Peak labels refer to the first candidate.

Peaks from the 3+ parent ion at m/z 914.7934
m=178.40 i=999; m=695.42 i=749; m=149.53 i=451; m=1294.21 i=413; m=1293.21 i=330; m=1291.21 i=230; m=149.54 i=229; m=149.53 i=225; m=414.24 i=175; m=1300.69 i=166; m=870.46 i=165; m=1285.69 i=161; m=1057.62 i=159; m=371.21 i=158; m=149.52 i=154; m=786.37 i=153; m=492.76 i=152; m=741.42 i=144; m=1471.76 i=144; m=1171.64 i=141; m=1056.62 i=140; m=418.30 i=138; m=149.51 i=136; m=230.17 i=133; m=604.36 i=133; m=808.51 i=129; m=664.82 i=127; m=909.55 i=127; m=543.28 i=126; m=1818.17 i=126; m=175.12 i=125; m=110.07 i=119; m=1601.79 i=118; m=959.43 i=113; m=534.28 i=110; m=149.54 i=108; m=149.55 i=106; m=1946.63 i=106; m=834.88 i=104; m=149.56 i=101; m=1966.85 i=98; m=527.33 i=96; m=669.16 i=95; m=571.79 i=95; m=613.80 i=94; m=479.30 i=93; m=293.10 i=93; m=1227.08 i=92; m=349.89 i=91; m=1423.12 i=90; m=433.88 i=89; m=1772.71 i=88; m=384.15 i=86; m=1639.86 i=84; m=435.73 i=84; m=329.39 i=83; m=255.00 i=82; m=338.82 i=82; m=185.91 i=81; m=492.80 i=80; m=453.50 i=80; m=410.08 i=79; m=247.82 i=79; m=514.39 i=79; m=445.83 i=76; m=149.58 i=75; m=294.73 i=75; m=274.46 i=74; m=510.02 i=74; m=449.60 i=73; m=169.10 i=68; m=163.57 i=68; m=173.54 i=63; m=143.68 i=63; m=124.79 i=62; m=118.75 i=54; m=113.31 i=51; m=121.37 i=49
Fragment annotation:
- 175.12: y1
- 414.24: y4
- 527.33: y5
- 695.42: y7
- 808.51: y8
- 909.55: y9
- 1056.62: y10
- 1171.64: y11
- 1300.69: y12
- 1471.76: y14
- 418.30: b1
- 604.36: b3
- 741.42: b4
- 371.21: b4++
- 870.46: b5
- 435.73: b5++
- 492.76: b6++
- 543.28: b7++
- 571.79: b8++
- 664.82: b10++
- 786.37: b12++
- 534.28: b7-H2O++
- 834.88: b13-H2O++
- 959.43: b15-NH3++
- 110.07: Imm-H
- 1057.62: y10 iso1
Putative peptide: [+304.2071]-LEGHENTGEGNEDFTLPAIAPAR, probability 0.99
PTMs: a TMTpro tag on the N-terminus
Molecular formula: C112[13C]7H185N31[15N]2O41
Monoisotopic mass: 2741.3581 Da
Error: +0.1 ppm
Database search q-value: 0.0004
Residues whose order the peaks leave open: E2-G3, P17-A18, A20-A22

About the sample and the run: The sample under study is from Saccharomyces cerevisiae. Digestion: trypsin. Fragmentation mode: HCD.